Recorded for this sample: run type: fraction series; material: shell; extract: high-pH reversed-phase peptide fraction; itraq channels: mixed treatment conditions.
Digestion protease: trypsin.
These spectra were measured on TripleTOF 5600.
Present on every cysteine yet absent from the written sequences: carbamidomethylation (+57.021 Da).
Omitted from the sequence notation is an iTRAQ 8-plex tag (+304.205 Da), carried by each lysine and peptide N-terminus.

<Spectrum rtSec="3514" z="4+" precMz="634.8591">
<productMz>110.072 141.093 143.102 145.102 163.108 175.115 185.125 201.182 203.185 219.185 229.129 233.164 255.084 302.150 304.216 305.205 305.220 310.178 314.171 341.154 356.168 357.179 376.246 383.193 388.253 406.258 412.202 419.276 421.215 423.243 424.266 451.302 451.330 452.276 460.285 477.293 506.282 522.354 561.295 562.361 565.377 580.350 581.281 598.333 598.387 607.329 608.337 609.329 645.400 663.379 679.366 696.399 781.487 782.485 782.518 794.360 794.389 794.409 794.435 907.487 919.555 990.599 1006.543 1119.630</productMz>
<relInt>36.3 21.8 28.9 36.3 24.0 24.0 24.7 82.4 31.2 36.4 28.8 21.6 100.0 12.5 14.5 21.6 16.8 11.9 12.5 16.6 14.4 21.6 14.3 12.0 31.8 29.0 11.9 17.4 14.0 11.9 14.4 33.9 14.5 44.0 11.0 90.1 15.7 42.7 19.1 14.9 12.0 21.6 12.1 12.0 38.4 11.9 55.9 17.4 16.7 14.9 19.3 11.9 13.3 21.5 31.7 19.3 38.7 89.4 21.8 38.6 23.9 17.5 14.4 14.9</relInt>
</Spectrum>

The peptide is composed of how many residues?
18 residues.

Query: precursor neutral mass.
It is 2535.407 Da, since (m/z − 1.00728) × 4 gives that value.

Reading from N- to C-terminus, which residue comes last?
K (lysine).

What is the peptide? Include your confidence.
  TAMADLVLANLEAHFLAK (confidence 99%)

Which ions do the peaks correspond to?
immonium H at 110.072, int. LEA at 314.171, int. AHF at 356.168, b(1)+ at 406.258, y(5)++ at 460.285, b(2)+ at 477.293, y(2)+ at 522.354, a(3)+ at 580.350, b(3)+ at 608.337, b(4)+ at 679.366, y(4)+ at 782.518, b(5)+ at 794.409, b(6)+ at 907.487, y(5)+ at 919.555, y(6)+ at 990.599, b(7)+ at 1006.543, b(8)+ at 1119.630

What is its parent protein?
glyoxylate reductase (NADP(+)) (Ahy_A07g037332, A0A445CIE8), residues 282 to 299.

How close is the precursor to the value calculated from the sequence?
Referenced to the computed m/z of 634.8659, the error is -10.7 ppm.

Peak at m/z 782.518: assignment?
It is y(4)+ at m/z 782.518: the last 4 residues (FLAK), charge 1+.

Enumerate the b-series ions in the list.
b1, b2, b3, b4, b5, b6, b7 and b8.